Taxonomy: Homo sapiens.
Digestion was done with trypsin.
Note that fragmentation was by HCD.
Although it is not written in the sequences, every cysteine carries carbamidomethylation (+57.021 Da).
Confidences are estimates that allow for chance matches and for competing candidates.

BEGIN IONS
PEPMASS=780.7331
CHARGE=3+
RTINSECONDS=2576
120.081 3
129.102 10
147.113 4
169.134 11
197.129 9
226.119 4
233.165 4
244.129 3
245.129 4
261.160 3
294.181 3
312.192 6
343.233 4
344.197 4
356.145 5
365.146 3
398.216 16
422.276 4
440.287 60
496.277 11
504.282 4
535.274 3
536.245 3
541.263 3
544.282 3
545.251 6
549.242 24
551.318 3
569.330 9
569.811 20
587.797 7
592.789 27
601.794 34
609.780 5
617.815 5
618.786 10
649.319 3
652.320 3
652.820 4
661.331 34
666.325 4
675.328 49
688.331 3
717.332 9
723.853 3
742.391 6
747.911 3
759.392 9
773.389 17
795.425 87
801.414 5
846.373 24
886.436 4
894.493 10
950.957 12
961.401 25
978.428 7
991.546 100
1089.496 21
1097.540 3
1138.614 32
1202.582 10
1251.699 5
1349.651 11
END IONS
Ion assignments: 120.08 Imm-F, 129.10 y1-H2O, 147.11 y1, 169.13 internal PV-CO, 197.13 internal PV, 233.17 internal IF-CO, 244.13 internal DK, 245.13 internal FP, 261.16 internal IF, 294.18 internal PVP, 343.23 y3, 344.20 internal FPV, 356.15 internal PEE, 398.22 y7²⁺, 422.28 y4-H2O, 440.29 y4, 496.28 y9²⁺, 504.28 internal DKIF, 536.25 b10-H2O²⁺, 541.26 internal PAEDK, 545.25 b10²⁺, 549.24 b5, 551.32 y5-H2O, 569.33 y5, 569.81 y10²⁺, 592.79 b11-H2O²⁺, 601.79 b11²⁺, 649.32 internal PVPEEP, 666.33 b12-H2O²⁺, 675.33 b12²⁺, 717.33 b7, 723.85 b13²⁺, 742.39 y20³⁺, 747.91 y13²⁺, 773.39 b14²⁺, 795.43 y7, 846.37 b8, 886.44 b16²⁺, 894.49 y8, 950.96 b17²⁺, 961.40 b9, 991.55 y9, 1089.50 b10, 1097.54 b20²⁺, 1138.61 y10, 1202.58 b11, 1251.70 y11, 1349.65 b12
ID: DGGYRPAEDKIFPVPEEPPVK (99%)
Precursor mass error: -1.0 ppm
Organism: Homo sapiens
Neutral mass: 2339.177 Da